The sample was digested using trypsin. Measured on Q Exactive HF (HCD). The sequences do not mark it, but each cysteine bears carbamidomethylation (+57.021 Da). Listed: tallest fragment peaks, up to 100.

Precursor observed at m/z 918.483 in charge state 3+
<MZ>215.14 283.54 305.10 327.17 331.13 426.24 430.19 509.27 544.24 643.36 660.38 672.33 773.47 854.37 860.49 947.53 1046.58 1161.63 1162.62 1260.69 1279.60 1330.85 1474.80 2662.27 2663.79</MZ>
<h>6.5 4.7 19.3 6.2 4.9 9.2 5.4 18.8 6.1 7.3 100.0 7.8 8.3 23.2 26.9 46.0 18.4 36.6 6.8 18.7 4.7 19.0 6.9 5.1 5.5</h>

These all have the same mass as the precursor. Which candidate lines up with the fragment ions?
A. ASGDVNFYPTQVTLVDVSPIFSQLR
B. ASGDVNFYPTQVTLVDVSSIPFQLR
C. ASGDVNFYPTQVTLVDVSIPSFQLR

B (ASGDVNFYPTQVTLVDVSSIPFQLR). b and y ions matched in the spectrum: 12 for A, 14 for B and 12 for C.

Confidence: almost certain, 99%
Fragment ions: 215.14 -> TL internal; 327.17 -> PTQ internal; 331.13 -> b4+; 426.24 -> PTQV internal; 430.19 -> b5+; 544.24 -> b6+; 643.36 -> y5-NH3+; 660.38 -> y5+; 773.47 -> y6+; 854.37 -> b8+; 860.49 -> y7+; 947.53 -> y8+; 1046.58 -> y9+; 1161.63 -> y10+; 1162.62 -> y20++; 1260.69 -> y11+; 1279.60 -> b12+; 1474.80 -> y13+